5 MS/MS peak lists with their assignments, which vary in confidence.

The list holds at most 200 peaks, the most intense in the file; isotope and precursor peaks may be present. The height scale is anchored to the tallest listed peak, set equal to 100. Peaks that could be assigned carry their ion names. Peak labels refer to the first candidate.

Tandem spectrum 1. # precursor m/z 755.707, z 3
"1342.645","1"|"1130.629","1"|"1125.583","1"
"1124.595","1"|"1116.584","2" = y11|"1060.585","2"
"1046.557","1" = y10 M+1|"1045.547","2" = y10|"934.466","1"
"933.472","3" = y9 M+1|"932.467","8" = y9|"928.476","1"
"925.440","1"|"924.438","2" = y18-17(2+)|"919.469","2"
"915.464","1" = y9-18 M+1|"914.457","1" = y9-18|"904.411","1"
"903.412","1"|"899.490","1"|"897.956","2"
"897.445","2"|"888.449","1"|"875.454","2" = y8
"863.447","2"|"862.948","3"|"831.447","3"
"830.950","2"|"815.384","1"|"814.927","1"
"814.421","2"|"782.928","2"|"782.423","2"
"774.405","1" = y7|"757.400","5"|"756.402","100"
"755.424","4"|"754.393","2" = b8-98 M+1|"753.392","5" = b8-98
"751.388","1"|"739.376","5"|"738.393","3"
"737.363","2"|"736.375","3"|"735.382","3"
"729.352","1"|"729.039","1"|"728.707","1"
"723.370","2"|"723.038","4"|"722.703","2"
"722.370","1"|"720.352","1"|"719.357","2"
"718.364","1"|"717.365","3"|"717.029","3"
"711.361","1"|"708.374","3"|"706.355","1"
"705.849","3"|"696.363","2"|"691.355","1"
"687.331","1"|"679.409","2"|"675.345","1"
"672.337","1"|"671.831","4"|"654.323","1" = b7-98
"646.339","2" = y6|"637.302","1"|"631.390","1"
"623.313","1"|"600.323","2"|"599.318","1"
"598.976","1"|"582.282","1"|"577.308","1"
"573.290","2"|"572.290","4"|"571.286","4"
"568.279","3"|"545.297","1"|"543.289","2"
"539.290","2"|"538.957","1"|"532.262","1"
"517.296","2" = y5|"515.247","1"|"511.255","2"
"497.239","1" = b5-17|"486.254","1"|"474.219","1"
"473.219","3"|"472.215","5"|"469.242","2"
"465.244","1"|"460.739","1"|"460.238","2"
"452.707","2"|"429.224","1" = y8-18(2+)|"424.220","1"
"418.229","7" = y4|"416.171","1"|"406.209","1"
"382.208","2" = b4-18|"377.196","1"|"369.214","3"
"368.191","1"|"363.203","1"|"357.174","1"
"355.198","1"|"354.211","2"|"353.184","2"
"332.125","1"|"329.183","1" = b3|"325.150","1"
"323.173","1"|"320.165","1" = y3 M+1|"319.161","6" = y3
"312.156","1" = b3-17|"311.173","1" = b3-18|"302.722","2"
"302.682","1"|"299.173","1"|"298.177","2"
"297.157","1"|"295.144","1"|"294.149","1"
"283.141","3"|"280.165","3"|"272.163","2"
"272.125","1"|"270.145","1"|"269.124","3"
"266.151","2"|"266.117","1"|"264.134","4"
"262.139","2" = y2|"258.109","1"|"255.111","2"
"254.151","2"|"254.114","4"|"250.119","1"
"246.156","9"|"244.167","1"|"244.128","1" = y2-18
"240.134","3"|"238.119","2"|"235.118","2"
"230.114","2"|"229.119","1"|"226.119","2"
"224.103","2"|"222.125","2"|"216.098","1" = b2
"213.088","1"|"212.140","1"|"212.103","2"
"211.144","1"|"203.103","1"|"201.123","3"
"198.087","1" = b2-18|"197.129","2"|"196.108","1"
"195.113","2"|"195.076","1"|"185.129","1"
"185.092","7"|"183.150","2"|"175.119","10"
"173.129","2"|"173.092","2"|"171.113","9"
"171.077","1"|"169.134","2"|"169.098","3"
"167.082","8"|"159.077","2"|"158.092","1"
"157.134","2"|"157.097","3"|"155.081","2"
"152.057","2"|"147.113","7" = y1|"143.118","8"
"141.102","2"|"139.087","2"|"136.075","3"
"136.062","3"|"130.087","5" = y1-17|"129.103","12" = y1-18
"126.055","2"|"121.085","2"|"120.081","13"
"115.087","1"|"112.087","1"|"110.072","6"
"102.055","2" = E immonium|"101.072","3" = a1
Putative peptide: QSLANAS[Phospho]VPSLALGTQEVVGDK isolated at M+1
Assignment confidence: more likely than not, 70%
Other candidates: QS[Phospho]LANASVPSLALGTQEVVGDK isolated at M+1 [less likely, 25%]

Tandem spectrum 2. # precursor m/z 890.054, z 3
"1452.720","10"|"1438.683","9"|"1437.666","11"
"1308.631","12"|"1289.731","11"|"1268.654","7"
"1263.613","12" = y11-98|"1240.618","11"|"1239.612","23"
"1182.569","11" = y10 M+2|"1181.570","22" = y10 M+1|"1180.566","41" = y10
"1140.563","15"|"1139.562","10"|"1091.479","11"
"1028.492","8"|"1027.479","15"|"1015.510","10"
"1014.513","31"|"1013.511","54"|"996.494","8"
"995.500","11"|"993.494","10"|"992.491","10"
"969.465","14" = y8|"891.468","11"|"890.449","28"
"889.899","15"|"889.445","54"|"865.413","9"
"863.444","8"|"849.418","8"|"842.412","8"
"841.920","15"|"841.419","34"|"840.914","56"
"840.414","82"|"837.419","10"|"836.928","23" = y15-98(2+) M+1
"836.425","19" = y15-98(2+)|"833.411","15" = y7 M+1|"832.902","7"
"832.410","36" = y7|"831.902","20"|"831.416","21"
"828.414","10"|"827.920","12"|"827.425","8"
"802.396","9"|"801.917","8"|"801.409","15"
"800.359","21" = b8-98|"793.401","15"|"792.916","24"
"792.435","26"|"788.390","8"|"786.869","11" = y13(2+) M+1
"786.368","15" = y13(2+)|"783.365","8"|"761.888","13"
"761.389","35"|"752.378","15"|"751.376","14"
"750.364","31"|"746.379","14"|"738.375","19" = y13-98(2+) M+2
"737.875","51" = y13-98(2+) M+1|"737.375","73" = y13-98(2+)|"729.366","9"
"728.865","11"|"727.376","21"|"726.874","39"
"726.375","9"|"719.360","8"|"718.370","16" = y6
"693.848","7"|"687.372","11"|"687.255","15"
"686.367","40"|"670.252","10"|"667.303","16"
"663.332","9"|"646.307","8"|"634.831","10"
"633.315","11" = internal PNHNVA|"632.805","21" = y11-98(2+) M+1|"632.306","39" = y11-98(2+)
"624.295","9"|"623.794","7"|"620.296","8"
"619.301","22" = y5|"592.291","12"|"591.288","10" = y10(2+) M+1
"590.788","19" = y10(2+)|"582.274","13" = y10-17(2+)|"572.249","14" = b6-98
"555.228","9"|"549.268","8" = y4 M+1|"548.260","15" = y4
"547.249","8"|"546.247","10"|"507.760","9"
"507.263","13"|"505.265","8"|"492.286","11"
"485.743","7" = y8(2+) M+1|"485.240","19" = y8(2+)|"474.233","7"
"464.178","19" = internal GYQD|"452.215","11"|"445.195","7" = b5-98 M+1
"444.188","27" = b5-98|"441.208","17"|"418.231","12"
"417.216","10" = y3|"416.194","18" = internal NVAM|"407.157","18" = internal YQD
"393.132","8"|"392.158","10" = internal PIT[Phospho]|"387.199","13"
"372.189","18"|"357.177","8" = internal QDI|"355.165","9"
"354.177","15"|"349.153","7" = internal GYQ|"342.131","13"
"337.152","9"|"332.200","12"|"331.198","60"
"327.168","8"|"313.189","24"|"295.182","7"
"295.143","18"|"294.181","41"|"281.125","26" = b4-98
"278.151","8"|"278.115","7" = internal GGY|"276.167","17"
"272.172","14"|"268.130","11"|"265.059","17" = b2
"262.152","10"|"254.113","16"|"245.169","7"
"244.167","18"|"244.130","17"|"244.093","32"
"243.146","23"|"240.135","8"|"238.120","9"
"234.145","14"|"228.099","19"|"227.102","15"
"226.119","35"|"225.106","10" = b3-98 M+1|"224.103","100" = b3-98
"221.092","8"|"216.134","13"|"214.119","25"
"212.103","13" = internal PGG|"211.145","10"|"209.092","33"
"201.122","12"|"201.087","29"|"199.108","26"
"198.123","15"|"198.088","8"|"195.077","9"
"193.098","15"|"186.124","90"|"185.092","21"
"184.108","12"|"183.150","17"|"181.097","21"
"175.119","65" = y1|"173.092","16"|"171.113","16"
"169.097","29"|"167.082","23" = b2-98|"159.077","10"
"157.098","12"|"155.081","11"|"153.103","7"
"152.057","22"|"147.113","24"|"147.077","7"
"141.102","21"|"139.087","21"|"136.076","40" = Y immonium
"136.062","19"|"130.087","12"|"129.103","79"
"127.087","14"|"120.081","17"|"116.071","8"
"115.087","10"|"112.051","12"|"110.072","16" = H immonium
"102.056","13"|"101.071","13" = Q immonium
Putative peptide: S[Phospho]PGGYQDIPTPIT[Phospho]PNHNVAMNQR isolated at M+1
Assignment confidence: almost certain, 99%

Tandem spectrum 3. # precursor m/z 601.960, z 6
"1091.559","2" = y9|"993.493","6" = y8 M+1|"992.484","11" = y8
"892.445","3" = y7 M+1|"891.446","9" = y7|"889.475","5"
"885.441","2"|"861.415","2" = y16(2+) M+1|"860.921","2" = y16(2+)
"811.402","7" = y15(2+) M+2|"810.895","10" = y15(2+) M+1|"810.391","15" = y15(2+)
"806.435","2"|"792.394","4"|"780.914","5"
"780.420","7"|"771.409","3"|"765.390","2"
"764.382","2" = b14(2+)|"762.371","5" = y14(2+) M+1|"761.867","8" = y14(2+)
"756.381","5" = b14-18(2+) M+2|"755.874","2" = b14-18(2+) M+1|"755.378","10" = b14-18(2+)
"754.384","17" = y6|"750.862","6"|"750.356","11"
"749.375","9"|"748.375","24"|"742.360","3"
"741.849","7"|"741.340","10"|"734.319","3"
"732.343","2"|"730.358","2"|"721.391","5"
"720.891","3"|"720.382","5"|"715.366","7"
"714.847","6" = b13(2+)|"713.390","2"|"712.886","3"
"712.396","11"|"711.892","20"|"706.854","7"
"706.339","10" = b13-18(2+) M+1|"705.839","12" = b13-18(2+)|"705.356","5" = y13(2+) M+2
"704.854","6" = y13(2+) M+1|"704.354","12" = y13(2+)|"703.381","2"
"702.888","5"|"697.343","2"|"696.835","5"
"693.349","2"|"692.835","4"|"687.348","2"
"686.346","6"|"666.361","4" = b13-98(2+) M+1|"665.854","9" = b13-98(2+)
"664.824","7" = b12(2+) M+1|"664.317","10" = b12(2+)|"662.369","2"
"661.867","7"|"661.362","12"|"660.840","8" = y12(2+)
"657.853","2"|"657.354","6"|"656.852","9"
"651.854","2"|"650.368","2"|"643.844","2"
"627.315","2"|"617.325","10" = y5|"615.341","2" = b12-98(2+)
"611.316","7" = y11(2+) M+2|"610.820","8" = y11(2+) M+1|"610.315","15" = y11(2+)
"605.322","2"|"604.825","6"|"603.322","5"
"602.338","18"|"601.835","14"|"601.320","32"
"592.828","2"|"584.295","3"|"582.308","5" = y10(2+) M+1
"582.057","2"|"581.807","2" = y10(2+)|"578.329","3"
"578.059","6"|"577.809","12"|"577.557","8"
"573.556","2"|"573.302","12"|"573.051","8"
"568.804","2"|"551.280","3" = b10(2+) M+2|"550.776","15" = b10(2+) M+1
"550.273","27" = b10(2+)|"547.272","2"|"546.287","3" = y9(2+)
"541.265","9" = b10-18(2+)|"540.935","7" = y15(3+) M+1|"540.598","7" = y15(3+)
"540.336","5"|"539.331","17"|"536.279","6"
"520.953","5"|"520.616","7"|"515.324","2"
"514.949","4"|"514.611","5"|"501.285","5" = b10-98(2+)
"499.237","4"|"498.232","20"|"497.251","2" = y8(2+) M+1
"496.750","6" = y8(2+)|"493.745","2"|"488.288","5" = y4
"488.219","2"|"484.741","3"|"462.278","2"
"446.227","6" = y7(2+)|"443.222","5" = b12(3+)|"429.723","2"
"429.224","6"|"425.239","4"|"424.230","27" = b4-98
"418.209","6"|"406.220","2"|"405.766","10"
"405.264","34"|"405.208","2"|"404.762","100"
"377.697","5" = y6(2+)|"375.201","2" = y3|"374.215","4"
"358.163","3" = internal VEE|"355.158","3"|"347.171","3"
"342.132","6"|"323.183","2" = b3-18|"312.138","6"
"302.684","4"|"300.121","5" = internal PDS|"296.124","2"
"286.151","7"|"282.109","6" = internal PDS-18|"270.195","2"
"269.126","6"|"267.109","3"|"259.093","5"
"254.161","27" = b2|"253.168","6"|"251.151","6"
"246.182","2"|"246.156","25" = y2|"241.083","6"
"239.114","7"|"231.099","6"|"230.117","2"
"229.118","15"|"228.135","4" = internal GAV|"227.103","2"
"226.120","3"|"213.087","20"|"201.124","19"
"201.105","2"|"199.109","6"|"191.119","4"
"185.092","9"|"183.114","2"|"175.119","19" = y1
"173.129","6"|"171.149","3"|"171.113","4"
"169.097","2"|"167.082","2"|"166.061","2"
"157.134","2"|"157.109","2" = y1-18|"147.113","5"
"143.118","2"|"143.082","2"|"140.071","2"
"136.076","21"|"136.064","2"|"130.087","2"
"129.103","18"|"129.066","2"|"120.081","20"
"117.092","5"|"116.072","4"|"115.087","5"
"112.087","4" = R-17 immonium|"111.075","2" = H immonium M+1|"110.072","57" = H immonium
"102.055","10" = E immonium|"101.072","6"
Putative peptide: RPST[Phospho]PGGRPIPMTVVEETPDSTGAVTHHEIEAR isolated at M+2
Assignment confidence: more likely than not, 65%
Other candidates: RPS[Phospho]TPGGRPIPMTVVEETPDSTGAVTHHEIEAR isolated at M+2 [less likely, 35%]

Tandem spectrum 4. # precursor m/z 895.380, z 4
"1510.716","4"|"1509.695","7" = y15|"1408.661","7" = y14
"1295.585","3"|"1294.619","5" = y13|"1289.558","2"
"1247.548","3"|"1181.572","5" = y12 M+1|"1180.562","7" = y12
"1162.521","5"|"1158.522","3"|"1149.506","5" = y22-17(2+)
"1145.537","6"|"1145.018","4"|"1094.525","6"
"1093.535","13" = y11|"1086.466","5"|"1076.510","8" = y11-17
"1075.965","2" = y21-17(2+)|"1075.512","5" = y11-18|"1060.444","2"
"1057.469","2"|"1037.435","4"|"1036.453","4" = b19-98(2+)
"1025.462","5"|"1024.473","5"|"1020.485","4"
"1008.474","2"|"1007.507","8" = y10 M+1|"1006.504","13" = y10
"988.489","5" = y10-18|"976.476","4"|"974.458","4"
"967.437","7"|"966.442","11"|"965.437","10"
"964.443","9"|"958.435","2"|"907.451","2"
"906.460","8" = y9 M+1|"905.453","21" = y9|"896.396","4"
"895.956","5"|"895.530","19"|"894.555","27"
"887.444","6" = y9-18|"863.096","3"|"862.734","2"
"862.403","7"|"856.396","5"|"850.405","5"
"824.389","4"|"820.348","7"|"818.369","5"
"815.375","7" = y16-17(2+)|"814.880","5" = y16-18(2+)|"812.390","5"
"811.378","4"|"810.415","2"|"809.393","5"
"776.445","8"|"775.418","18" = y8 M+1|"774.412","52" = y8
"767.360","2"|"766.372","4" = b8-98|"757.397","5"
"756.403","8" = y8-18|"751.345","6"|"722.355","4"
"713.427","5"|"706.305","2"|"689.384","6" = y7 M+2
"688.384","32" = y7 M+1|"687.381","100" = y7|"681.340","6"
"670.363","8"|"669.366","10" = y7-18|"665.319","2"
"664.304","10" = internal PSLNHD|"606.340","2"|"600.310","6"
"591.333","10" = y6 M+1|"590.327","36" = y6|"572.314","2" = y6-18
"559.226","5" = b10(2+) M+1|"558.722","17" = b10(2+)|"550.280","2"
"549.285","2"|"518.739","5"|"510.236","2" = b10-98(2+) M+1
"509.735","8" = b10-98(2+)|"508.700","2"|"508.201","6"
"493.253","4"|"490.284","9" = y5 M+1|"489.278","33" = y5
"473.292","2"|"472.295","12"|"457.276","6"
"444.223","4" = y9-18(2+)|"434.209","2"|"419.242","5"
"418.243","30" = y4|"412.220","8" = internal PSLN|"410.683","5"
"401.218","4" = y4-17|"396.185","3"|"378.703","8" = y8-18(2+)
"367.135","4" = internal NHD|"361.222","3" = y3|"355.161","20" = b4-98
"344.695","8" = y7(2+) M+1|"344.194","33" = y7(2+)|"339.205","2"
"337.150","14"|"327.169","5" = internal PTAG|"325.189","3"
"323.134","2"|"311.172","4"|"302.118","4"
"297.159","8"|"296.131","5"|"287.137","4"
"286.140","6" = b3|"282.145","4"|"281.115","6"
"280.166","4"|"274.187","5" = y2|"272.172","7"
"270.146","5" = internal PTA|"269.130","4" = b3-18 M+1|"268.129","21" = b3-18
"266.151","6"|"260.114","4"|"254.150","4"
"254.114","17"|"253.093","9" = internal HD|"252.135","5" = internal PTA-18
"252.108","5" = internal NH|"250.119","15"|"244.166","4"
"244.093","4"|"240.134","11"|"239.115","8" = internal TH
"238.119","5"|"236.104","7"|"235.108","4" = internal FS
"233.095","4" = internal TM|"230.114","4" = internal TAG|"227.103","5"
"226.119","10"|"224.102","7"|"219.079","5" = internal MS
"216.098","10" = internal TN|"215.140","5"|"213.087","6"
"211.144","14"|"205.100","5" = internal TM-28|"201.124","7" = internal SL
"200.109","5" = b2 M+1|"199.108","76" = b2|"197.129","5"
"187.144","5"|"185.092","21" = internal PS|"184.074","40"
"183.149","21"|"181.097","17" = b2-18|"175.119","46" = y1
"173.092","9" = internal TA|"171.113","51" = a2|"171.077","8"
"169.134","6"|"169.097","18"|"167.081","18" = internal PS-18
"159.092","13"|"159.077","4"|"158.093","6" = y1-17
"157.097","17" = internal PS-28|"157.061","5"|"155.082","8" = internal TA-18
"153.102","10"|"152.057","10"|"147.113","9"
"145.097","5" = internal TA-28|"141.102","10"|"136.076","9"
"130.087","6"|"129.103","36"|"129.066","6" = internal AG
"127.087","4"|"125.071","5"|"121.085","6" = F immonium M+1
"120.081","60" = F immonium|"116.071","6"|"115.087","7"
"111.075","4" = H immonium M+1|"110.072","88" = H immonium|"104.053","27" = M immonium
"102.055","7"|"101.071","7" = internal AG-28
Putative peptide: TPSS[Phospho]PSLNHDFFSDMSTHTNNSSTMSPTAGSVR isolated at M+1
Assignment confidence: more likely than not, 70%
Other candidates: TPSSPS[Phospho]LNHDFFSDMSTHTNNSSTMSPTAGSVR isolated at M+1 [less likely, 20%]

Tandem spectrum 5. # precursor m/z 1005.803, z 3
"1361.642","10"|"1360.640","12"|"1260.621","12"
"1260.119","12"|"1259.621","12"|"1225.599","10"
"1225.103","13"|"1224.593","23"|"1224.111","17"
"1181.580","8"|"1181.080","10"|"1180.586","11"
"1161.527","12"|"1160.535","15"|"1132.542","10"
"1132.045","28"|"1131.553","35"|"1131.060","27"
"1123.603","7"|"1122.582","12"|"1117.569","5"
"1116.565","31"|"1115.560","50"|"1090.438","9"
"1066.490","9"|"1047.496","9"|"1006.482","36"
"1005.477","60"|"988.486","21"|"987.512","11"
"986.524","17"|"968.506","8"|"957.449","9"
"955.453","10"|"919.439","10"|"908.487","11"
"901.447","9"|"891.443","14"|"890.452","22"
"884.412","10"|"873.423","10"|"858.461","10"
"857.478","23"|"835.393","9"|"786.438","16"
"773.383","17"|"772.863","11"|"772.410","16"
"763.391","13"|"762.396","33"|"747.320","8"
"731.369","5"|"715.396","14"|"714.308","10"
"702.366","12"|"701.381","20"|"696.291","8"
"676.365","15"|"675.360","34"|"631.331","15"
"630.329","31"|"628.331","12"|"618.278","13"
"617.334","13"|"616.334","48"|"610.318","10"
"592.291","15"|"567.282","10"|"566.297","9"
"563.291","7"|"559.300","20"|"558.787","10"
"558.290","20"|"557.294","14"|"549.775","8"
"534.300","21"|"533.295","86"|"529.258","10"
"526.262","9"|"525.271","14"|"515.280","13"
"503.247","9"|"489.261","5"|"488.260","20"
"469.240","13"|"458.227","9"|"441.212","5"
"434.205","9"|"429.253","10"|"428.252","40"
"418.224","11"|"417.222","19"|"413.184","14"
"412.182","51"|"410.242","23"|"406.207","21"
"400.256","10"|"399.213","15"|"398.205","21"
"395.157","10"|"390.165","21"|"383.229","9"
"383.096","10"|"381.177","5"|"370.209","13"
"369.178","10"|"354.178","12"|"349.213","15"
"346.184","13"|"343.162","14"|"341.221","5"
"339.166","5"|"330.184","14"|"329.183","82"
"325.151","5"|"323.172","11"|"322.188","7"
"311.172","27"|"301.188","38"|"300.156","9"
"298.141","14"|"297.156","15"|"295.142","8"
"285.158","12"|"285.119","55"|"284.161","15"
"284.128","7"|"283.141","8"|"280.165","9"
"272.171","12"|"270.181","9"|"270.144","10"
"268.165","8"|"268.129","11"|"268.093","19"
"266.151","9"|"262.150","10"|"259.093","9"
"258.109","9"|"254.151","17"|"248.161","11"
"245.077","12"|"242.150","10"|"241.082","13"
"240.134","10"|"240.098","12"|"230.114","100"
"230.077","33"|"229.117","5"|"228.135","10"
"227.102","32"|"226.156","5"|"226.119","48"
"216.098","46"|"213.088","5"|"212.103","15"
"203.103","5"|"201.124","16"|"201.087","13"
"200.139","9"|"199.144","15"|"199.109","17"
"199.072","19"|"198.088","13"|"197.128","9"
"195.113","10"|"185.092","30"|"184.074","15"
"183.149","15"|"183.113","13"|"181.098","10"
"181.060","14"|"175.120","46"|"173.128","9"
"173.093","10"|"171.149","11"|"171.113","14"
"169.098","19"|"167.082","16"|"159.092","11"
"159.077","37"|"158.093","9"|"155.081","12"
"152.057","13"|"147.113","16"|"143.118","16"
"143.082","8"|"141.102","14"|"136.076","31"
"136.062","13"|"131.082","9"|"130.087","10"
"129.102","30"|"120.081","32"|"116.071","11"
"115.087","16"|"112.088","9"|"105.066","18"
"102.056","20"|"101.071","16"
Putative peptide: no confident match

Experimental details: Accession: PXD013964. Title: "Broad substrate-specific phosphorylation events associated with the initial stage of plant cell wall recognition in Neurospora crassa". Sample from Neurospora crassa. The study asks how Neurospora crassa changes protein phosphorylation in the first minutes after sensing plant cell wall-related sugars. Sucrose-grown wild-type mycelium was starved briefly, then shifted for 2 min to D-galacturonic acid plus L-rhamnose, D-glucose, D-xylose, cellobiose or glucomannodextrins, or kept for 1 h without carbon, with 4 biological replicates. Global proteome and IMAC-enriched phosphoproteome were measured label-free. The peptides come from proteins digested with trypsin. Mass spectrometer used: Q Exactive.